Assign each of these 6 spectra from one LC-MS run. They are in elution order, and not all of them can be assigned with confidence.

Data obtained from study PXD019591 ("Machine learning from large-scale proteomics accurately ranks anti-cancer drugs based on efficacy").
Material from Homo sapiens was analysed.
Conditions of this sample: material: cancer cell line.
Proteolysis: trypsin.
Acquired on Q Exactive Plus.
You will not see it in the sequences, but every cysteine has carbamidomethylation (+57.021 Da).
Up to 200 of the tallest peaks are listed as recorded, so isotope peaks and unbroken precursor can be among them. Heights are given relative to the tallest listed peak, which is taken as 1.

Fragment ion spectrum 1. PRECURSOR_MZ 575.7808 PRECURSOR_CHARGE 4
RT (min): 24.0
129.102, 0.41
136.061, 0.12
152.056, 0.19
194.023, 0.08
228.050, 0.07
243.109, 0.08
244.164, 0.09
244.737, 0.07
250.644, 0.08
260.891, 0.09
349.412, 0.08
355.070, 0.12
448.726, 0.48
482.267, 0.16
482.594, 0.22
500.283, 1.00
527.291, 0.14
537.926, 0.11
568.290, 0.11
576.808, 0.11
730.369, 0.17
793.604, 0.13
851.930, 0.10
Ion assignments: 500.283: y5; 250.644: y5++; 730.369: y7 +TE; 129.102: y1-H2O; 448.726: y9-H3PO4++; 482.267: b4-NH3; 568.290: b11-NH3++; 851.930: b17-H3PO4++; 243.109: internal NQ
Proposed peptides:
1) KNQKPSQVNGAPGS[+79.9663]PTEPAGQK [0.50]
2) KNQKPS[+79.9663]QVNGAPGSPTEPAGQK [0.10]
Observed mass: 2299.094 Da

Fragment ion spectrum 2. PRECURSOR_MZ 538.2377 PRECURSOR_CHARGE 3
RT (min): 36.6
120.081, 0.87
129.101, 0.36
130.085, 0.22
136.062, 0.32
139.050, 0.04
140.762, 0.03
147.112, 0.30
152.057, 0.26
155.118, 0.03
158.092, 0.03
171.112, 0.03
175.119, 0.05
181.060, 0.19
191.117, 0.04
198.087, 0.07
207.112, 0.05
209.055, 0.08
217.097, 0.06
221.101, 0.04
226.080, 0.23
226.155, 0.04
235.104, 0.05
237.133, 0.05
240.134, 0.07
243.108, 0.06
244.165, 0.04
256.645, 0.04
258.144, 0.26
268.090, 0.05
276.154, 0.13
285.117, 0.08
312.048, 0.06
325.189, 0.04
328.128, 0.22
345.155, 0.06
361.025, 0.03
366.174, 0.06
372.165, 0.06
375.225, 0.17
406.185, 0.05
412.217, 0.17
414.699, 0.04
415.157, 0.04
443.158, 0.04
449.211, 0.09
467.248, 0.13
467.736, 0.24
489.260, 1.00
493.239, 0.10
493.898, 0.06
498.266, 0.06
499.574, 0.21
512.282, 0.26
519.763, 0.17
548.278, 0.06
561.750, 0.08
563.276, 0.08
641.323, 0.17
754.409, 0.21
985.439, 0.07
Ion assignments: 147.112: y1 +K; 276.154: y2 +E; 375.225: y3 +V; 512.282: y4 +H; 256.645: y4++; 641.323: y5 +E; 754.409: y6 +L; 243.108: b2 +QN; 129.101: y1-H2O; 130.085: y1-NH3; 258.144: y2-H2O; 412.217: y7-H3PO4++; 519.763: y9-H3PO4++; 563.276: y10-H3PO4++; 226.080: b2-NH3; 372.165: b3-H2O; 237.133: internal HV; 366.174: internal EHV; 120.081: imm. F
Proposed peptides:
1) QNFSSQS[+79.9663]LEHVEK [0.80]
2) QNFSS[+79.9663]QSLEHVEK [0.15]
Observed mass: 1611.691 Da

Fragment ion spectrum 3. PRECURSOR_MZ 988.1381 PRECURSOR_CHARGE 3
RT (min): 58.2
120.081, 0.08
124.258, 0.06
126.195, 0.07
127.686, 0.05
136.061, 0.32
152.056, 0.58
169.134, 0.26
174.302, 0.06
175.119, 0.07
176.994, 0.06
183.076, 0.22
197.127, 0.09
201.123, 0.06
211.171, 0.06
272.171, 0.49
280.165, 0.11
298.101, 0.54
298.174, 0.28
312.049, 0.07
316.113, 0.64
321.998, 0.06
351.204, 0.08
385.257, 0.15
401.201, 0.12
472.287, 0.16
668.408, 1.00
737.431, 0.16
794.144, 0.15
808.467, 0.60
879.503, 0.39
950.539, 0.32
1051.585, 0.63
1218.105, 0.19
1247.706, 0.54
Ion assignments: 175.119: y1 +R; 272.171: y2 +P; 385.257: y3 +L; 472.287: y4 +S; 668.408: y6 +PV; 316.113: b3 +EAD; 737.431: y7-H3PO4; 808.467: y8-H3PO4; 879.503: y9-H3PO4; 950.539: y10-H3PO4; 1051.585: y11-H3PO4; 1247.706: y13-H3PO4; 183.076: b2-H2O; 298.101: b3-H2O; 169.134: internal PV-CO; 197.127: internal PV; 201.123: internal VT; 280.165: internal TPV-H2O; 298.174: internal TPV; 120.081: imm. F
Proposed peptides:
1) EADLPMTAASHSSAFTPVTAAAS[+79.9663]PVSLPR [0.90]
Observed mass: 2961.392 Da

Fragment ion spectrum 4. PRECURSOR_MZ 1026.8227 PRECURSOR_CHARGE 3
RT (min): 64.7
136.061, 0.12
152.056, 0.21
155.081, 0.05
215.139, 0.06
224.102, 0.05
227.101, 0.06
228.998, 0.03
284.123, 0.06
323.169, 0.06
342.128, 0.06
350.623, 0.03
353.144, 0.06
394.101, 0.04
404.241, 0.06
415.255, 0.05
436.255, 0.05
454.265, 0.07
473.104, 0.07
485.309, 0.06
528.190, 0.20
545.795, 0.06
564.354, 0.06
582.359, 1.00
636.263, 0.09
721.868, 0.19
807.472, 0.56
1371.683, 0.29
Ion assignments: 485.309: y4; 582.359: y5 +P; 807.472: y7 +PQ; 404.241: y7++; 545.795: y10++ +PGE; 415.255: b4; 721.868: y14-H3PO4++; 155.081: internal GP; 215.139: internal LT; 227.101: internal PE; 284.123: internal GPE; 323.169: internal PQP; 342.128: internal DPE; 394.101: internal PES[+79.9663]; 436.255: internal PPQL; 528.190: internal PEEGD
Proposed peptides:
1) LSLTSDPEEGDPLALGPES[+79.9663]PGEPQPPQLK [0.60]
Observed mass: 3077.446 Da

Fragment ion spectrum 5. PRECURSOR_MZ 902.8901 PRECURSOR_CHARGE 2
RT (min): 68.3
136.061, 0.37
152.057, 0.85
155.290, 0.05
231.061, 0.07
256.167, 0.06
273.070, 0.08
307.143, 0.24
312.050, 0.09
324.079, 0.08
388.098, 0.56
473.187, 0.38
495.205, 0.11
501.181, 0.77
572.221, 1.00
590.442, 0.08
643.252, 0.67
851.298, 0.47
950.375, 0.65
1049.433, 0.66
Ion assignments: 643.252: y5; 256.167: b3 +LAA; 1049.433: b9
Proposed peptides:
1) LAAAYGMKY[+79.9663]IETS[+79.9663]AR [0.25]
2) LAAAY[+79.9663]GMKYIETS[+79.9663]AR [0.15]
3) LAAAYGMKY[+79.9663]IET[+79.9663]SAR [0.10]
4) LAAAY[+79.9663]GMKYIET[+79.9663]SAR [0.05]
Observed mass: 1803.766 Da

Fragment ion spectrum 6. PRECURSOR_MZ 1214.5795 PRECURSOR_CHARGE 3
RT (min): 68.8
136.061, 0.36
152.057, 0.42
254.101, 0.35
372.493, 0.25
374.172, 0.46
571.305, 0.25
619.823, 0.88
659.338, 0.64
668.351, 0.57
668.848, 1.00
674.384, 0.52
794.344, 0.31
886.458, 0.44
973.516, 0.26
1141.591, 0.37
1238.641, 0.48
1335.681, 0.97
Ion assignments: 674.384: y6; 886.458: y8 +PD; 1141.591: y11 +PAS; 571.305: y11++; 1238.641: y12 +P; 619.823: y12++; 1335.681: y13 +P; 668.351: y13++; 659.338: y13-H2O++; 374.172: internal PFE
Proposed peptides:
1) QVVSVVQDEEVGLPFEAS[+79.9663]PESPPPASPDGVTEIR [0.25]
2) QVVS[+79.9663]VVQDEEVGLPFEASPESPPPASPDGVTEIR [0.20]
3) QVVSVVQDEEVGLPFEASPES[+79.9663]PPPASPDGVTEIR [0.15]
Observed mass: 3640.717 Da